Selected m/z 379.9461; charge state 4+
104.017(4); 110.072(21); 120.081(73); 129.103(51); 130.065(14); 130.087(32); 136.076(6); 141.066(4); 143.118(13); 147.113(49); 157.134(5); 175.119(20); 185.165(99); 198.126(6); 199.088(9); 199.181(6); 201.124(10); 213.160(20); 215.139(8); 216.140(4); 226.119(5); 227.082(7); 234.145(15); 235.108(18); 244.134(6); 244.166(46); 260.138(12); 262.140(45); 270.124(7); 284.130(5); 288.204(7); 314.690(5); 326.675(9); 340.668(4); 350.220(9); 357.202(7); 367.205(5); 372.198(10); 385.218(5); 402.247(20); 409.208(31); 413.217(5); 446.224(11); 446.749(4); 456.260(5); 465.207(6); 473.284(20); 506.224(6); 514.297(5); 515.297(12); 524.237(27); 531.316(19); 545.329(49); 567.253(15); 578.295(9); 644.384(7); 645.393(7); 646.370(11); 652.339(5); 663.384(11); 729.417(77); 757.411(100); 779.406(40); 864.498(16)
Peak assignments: y1 +K at 147.11 | y2 +D at 262.14 | y3 +F at 409.21 | y4 +D at 524.24 | b2 +LV at 213.16 | b3 +H at 350.22 | b7 at 779.41 | b8 2+ +L at 446.75 | y1-H2O at 129.10 | y1-NH3 at 130.09 | y4-H2O at 506.22 | b6-H2O at 646.37 | a2 at 185.17 | imm H at 110.07 | imm F at 120.08
Candidate peptides:
1. LVHKGEDLTDFDK (confidence 0.99)
Modified residues: none | Formula: C67H105N17O23 | Precursor error: -1.1 ppm | Bonds covered: 8 of 12 | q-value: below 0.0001 | From protein: Serine--tRNA ligase (serS, P37464) | Measured neutral mass: 1515.755 Da

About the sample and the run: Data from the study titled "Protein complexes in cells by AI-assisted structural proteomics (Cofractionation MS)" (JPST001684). Taxonomy: Bacillus subtilis subsp. subtilis str. 168. Experimental condition: strain: 168. Digestion was done with trypsin. Acquisition was done on Q Exactive.